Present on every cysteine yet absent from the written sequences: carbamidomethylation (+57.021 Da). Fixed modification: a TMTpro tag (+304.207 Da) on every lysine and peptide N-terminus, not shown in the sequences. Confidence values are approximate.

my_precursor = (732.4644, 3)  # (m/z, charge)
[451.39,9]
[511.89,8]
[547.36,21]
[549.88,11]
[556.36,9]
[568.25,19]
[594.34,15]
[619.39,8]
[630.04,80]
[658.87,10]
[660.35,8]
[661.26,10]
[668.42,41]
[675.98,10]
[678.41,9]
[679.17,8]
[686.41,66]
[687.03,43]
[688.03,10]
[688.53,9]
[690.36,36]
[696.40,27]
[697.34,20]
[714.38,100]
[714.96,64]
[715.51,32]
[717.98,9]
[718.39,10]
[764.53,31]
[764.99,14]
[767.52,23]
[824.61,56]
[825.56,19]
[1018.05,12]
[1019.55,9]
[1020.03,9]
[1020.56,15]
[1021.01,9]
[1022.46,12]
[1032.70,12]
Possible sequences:
#1 SAVLGAVTLAALGVPAVLLR	tentative, 60%
#2 something unlisted	tentative, 40%
Precursor neutral mass: 2194.371 Da
Peak identities: b10^2+ 594.34, b11^2+ 630.04, y6 668.42, b12^2+ 686.41, b13^2+ 714.96, b14^2+ 764.53, y7 767.52, y8 824.61, y8 M+1 825.56

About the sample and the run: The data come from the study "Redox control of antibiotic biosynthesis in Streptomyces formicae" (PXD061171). Organism: Streptomyces formicae. Sample conditions: material: whole-cell biomass; medium: SFM agar; time: 5 days growth. Enzymatic digestion was performed using trypsin. Fragmentation was carried out by CID, with Orbitrap Eclipse as the instrument. Fragment masses are of low resolution, good to about 0.5 m/z.